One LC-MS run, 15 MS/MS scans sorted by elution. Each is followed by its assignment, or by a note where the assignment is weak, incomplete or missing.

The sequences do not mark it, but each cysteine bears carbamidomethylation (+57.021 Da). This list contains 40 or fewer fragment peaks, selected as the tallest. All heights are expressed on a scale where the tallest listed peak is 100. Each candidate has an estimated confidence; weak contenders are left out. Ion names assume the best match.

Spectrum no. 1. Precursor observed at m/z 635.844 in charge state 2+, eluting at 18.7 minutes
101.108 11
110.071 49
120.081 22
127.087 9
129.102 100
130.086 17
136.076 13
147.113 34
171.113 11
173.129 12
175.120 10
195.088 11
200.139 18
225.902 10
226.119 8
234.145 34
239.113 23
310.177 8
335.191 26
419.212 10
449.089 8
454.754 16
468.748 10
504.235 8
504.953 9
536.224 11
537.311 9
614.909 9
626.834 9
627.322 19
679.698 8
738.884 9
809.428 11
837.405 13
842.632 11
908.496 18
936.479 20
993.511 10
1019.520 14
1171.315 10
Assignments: 147.113 is y1 +K, 234.145 is y2 +S, 335.191 is y3 +T, 419.212 is b6++, 936.479 is b7 +V, 468.748 is b7++, 129.102 is y1-H2O, 130.086 is y1-NH3, 1019.520 is b8-H2O, 101.108 is a1, 908.496 is a7, 626.834 is precursor-H2O++, 627.322 is precursor-NH3++, 120.081 is imm F
Sequences that fit:
  KREEFFVTSK (more likely than not, 75%)
  something else (less likely, 25%)
Observed mass: 1269.673 Da

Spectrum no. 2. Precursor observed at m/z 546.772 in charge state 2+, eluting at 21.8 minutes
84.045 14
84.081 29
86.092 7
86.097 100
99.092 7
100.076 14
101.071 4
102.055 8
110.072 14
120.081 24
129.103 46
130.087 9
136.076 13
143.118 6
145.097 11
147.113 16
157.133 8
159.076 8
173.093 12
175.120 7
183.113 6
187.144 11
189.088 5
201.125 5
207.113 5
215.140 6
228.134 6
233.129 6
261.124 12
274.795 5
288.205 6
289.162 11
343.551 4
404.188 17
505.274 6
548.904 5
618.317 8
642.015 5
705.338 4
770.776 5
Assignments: no ion series assigned
Sequences that fit: unknown
Observed mass: 1091.529 Da

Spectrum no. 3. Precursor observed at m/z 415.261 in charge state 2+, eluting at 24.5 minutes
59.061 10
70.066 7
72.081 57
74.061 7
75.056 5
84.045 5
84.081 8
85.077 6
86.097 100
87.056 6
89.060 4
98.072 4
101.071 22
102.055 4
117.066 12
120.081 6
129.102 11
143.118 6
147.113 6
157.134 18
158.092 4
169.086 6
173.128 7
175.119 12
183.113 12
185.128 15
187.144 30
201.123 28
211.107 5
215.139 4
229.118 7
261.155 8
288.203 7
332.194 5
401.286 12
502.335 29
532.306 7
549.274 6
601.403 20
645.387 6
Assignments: 175.119 is y1 +R, 288.203 is y2 +I, 401.286 is y3 +I, 502.335 is y4 +T, 601.403 is y5 +V, 229.118 is b2 +EV, 158.092 is y1-NH3, 211.107 is b2-H2O, 102.055 is a1, 201.123 is a2, 187.144 is int(TI-CO), 215.139 is int(TI), 72.081 is imm V, 74.061 is imm T, 84.045 is imm E-H2O, 86.097 is imm L/I
Sequences that fit:
  EVVTIIR (highly likely, 85%)
  something else (less likely, 15%)
Modifications: none | Intensity explained: 62% | Observed mass: 828.507 Da

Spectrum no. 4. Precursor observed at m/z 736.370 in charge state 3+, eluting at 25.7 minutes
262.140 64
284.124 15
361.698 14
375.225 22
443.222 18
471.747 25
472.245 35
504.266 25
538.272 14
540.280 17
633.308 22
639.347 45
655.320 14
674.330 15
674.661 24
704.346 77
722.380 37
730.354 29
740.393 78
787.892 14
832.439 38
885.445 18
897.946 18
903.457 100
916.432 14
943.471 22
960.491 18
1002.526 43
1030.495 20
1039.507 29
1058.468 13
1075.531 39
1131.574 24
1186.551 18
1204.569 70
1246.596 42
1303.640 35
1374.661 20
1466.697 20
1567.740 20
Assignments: no ion series assigned
Sequences that fit: unassigned
Observed mass: 2206.088 Da

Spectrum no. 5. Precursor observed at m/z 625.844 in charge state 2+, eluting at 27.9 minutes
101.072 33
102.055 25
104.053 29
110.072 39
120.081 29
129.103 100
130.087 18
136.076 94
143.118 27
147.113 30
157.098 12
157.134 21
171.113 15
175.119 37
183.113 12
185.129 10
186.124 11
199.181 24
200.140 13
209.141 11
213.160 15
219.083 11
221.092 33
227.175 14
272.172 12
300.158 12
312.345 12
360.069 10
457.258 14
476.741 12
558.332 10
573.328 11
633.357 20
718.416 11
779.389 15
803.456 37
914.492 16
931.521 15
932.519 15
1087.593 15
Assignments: 147.113 is y1 +K, 633.357 is y6, 803.456 is y8 +GL, 931.521 is y9 +Q, 221.092 is b2 +YG, 129.103 is y1-H2O, 130.087 is y1-NH3, 200.140 is y2-H2O, 914.492 is y9-NH3, 457.258 is y9-H2O++, 101.072 is imm Q, 136.076 is imm Y, 932.519 is y9 M+1
Sequences that fit:
  YGVQGLSQSIAK (almost certain, 98%)
Modifications: none | Intensity explained: 49% | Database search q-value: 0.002 | Observed mass: 1249.673 Da

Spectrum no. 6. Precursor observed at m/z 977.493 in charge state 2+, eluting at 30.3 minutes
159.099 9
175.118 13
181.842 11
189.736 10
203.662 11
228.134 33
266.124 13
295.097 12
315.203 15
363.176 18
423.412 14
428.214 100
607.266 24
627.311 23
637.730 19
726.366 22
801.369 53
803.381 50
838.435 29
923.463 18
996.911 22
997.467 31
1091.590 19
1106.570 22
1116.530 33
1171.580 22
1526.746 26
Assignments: no ion series assigned
Sequences that fit: no peptide assigned
Observed mass: 1952.971 Da

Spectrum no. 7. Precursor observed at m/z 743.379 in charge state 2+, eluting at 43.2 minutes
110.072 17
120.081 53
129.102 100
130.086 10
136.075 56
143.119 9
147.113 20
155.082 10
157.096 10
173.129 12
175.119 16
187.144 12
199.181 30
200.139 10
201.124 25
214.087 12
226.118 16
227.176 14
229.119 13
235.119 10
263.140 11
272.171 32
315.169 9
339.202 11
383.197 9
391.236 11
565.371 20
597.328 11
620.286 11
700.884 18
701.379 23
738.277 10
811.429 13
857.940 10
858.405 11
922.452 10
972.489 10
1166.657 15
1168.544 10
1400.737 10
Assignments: no ion series assigned
Sequences that fit: unknown
Observed mass: 1484.743 Da

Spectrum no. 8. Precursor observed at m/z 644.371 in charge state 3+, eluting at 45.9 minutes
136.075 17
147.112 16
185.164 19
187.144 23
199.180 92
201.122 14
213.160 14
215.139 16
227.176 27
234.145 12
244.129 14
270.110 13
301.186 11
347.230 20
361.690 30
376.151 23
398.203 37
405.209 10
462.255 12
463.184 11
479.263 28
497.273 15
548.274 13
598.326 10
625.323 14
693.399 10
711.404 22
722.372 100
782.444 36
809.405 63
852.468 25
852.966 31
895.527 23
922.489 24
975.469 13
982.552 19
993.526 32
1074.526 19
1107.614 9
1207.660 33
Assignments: no ion series assigned
Sequences that fit: no peptide assigned
Observed mass: 1930.091 Da

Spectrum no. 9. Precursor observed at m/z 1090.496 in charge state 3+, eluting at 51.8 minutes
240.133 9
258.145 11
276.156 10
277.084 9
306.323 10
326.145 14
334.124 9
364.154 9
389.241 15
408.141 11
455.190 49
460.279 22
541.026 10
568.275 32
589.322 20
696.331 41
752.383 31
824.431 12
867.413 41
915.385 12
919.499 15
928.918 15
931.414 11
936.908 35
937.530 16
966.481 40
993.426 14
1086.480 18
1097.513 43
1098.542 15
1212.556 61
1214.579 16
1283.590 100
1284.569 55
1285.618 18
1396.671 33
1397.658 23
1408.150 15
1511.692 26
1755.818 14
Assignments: no ion series assigned
Sequences that fit: no reliable match
Observed mass: 3268.466 Da

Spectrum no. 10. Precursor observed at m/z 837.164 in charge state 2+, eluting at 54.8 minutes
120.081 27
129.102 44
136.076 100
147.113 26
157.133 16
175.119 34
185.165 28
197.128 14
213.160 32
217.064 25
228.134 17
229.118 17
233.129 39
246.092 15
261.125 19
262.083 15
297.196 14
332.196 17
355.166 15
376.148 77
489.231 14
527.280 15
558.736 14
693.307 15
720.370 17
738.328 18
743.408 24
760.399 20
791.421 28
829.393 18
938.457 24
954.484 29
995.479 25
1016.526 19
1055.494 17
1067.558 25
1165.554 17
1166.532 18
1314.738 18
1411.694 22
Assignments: no ion series assigned
Sequences that fit: none found
Observed mass: 1672.313 Da

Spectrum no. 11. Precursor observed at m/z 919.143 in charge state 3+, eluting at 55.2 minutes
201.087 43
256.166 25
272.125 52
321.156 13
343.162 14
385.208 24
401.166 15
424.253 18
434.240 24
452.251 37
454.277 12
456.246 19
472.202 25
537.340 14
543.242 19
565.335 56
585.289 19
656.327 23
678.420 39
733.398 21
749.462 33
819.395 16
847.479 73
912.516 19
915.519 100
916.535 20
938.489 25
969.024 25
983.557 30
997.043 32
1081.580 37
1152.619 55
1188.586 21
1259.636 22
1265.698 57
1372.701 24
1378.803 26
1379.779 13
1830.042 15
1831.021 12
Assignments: no ion series assigned
Sequences that fit: unidentified
Observed mass: 2754.407 Da

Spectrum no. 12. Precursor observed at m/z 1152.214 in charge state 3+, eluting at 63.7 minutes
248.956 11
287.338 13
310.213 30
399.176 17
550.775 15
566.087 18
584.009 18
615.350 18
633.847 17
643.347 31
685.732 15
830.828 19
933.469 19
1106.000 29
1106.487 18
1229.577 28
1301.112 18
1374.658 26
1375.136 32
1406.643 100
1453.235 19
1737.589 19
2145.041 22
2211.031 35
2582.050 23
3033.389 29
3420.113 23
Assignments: 933.469 is y9, 2211.031 is y19, 1106.000 is y19++, 1406.643 is y24++, 643.347 is b6, 615.350 is a6, 310.213 is int(PIV)
Sequences that fit:
  FGEPIVPDFEIPYHTEIM[Oxidation]ENFSGIDLDSAR (about even, 60%)
  something else (about even, 40%)
Observed mass: 3453.620 Da

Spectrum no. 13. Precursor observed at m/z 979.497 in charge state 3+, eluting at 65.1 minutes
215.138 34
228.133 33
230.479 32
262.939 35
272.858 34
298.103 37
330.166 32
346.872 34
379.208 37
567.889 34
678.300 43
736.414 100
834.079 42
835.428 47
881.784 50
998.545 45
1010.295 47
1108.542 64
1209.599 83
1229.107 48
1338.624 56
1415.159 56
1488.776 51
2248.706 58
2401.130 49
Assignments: no ion series assigned
Sequences that fit: no reliable match
Observed mass: 2935.469 Da

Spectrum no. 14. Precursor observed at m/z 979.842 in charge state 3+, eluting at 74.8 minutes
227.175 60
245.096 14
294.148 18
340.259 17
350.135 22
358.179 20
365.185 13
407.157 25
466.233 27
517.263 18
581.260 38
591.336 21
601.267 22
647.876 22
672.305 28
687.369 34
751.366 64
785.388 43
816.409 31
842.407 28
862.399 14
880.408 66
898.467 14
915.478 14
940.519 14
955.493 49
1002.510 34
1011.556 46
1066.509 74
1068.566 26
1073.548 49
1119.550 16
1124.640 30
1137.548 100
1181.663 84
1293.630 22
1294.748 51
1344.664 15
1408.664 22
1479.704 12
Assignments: no ion series assigned
Sequences that fit: unknown
Observed mass: 2936.504 Da

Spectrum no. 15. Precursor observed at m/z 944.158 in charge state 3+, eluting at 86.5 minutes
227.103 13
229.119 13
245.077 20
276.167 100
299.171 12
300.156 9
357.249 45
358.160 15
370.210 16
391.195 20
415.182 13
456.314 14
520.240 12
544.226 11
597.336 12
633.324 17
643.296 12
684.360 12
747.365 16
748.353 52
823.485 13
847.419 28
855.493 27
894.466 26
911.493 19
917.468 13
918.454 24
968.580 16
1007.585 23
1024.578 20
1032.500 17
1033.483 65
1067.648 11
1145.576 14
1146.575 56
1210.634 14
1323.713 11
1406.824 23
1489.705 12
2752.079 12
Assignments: no ion series assigned
Sequences that fit: not identified
Observed mass: 2829.452 Da

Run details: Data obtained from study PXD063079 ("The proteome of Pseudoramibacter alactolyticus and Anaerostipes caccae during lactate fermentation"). The study covers Anaerostipes caccae and Pseudoramibacter alactolyticus. Sample details: material: cells; time: mid-exponential phase. The enzyme used for digestion was trypsin. Acquisition: HCD on Q Exactive.